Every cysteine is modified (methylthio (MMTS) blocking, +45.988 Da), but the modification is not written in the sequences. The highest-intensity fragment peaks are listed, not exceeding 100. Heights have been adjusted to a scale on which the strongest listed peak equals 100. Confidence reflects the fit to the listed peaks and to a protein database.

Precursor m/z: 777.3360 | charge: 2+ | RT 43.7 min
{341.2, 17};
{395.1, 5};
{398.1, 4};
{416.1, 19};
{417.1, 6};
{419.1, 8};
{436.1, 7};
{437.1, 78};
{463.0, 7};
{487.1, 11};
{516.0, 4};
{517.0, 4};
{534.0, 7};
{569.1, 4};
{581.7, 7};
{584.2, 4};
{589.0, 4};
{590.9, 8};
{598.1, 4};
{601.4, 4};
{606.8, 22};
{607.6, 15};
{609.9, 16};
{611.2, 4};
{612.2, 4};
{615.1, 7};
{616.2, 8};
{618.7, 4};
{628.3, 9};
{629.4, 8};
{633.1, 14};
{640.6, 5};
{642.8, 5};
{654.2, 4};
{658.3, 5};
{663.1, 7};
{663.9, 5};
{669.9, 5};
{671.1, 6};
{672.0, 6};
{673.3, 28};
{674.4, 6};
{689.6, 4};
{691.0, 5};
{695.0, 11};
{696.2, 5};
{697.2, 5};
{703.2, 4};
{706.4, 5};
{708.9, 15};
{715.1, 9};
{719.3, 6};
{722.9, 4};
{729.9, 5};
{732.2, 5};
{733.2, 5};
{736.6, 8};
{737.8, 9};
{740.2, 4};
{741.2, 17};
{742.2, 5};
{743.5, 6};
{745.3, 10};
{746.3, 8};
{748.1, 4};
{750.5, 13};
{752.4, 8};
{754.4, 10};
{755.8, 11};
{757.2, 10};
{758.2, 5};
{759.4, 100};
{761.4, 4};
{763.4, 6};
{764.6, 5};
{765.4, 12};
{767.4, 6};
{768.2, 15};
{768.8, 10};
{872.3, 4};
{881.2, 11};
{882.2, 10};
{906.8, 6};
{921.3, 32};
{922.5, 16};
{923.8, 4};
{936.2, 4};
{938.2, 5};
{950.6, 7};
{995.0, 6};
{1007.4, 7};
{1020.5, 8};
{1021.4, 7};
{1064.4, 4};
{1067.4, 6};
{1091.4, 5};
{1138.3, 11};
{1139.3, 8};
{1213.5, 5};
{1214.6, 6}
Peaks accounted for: {"921.3": "y9", "673.3": "y7", "416.1": "y4", "922.5": "y9 M+1", "768.2": "parent-H2O^2+", "633.1": "b6", "881.2": "b8", "1138.3": "b11", "487.1": "y5", "754.4": "y8-H2O", "1020.5": "y10", "1139.3": "b11 M+1", "616.2": "y6", "615.1": "b6-H2O", "463.0": "b4", "674.4": "y7 M+1", "1067.4": "b10", "417.1": "y4 M+1", "1091.4": "y11", "938.2": "b9", "516.0": "b5-H2O"}
Best candidate: M[Oxidation]ADEAVCVGEAPTAK [0.99]
Formula: C62H104N16O24S3
Mass error: +0.2 ppm
Intensity explained: 25%
Backbone bonds with an ion: 7 of 14
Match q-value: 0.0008
Protein match: Propionyl-CoA carboxylase alpha chain, mitochondrial (pcca-1, Q19842)
Location: 91-105
Stretches of unproven order: M1-E4, C7-V8, P12-K15

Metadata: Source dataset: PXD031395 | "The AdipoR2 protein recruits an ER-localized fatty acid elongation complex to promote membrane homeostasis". The study's record names Caenorhabditis elegans and Homo sapiens. Conditions of this sample: material: whole worms; genotype: HA::PAQR-2 (endogenous tag); extract: anti-HA immunoprecipitate; method: Orbitrap Fusion, CID ion trap. Digestion was done with trypsin. Tandem mass spectra were obtained by CID. Fragments were measured at unit resolution, so match them within 0.5 m/z.